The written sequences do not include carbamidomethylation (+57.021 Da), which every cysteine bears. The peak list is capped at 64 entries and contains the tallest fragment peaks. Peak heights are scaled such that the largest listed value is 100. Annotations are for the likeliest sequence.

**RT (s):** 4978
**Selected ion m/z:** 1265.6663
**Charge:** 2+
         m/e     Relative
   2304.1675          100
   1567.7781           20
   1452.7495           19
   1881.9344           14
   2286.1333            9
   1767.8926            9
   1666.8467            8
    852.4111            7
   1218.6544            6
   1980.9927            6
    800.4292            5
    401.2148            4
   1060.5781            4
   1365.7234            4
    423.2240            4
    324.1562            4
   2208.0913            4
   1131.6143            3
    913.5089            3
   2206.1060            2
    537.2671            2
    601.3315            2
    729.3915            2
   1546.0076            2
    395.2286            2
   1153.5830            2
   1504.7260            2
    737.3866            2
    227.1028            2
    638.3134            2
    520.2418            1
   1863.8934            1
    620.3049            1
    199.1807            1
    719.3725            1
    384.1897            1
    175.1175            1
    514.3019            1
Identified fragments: {"y1": 175.1175, "y3": 401.2148, "y4": 514.3019, "y5": 601.3315, "y6": 729.3915, "y7": 800.4292, "y8": 913.5089, "y9": 1060.5781, "y10": 1131.6143, "y11": 1218.6544, "y12": 1365.7234, "y13": 1452.7495, "y14": 1567.7781, "y15": 1666.8467, "y16": 1767.8926, "y17": 1881.9344, "y18": 1980.9927, "y21": 2304.1675, "y3-NH3": 384.1897, "y21-H2O": 2286.1333, "a2": 199.1807, "internal PE": 227.1028, "internal PPE": 324.1562, "internal PPEV": 423.2240, "internal PPEVN": 537.2671, "internal PPEVNT": 638.3134}
Ranking:
- IIPPEVNTVDSFSAFIAQSLPER (confident)
PTMs: none
Molecular formula: C115H180N28O36
Explained intensity: 89%
Bond coverage: 18 of 22
From protein: Thioredoxin family protein (FUT82_13840, A0A0B7GT42)
Protein positions: 127-149
Residues whose order the peaks leave open: P3-E5, P21-E22

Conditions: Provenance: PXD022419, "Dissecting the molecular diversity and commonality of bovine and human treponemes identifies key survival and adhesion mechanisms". Sample details: organism: Treponema phagedenis; material: cell pellet. The digestion used trypsin. Instrument of acquisition: Q Exactive.